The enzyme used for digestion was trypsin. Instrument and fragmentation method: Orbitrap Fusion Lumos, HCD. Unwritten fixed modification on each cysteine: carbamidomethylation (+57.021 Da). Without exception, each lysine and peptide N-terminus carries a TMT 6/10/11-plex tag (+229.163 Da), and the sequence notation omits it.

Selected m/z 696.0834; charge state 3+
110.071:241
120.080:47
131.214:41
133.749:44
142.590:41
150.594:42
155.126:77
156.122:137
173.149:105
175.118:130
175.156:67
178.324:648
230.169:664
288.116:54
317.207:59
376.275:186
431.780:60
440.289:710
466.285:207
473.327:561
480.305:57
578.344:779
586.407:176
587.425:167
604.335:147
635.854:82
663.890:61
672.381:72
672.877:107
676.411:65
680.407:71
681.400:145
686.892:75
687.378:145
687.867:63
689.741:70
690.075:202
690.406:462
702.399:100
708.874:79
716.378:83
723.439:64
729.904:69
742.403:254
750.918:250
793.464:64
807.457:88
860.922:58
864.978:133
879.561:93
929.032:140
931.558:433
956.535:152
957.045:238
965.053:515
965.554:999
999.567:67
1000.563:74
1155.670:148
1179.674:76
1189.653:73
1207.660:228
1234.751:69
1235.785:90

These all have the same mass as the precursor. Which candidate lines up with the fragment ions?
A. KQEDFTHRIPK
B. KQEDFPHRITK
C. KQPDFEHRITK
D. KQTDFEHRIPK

Which one? D, KQTDFEHRIPK.

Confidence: 99%
Interpreted peaks:
mz,ion
578.344,y7²⁺
440.289,y5²⁺
230.169,whole tag
473.327,y2
690.406,p-NH3³⁺
931.558,b4
742.403,b8-NH3²⁺
750.918,b8²⁺
110.071,imm. H
1207.660,b6
466.285,b4²⁺
690.075,p-H2O³⁺
376.275,y1
586.407,y3
587.425,b1
1155.670,y7
604.335,b6²⁺
672.877,b7²⁺
879.561,y5
807.457,b9²⁺
635.854,y8²⁺
1179.674,a6
1189.653,b6-H2O
431.780,y5-NH3²⁺
120.080,imm. F